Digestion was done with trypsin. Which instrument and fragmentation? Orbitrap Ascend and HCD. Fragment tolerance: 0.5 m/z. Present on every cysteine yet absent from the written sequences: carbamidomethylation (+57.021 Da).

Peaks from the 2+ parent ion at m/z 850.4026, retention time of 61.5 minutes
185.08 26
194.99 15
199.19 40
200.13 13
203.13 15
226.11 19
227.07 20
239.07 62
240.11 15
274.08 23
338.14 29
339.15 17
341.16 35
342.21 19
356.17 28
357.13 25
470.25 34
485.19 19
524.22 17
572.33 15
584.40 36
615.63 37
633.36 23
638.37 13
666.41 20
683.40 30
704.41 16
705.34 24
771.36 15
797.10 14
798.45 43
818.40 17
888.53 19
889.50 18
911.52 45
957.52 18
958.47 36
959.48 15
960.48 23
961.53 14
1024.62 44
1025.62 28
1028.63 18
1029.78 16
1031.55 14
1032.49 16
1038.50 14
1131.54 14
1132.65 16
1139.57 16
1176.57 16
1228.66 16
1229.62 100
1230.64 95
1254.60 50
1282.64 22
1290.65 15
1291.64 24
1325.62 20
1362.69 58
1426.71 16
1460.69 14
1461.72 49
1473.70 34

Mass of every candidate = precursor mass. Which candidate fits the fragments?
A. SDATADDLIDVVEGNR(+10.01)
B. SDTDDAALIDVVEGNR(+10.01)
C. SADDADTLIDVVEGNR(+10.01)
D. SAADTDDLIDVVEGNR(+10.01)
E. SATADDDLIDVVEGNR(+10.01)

A, sequence SDATADDLIDVVEGNR(+10.01). Matched ions (b and y): 14 for A, 9 for B, 11 for C, 11 for D and 11 for E.

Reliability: secure
Fragment annotation:
185.08  b2-18 or y1
203.13  b2
274.08  b3
338.14  y3-18
356.17  y3
485.19  y4
584.40  y5
666.41  y6-17
683.40  y6
771.36  b8-18
798.45  y7
911.52  y8
1024.62  y9
1025.62  y9+i
1139.57  y10
1254.60  y11
1325.62  y12
1426.71  y13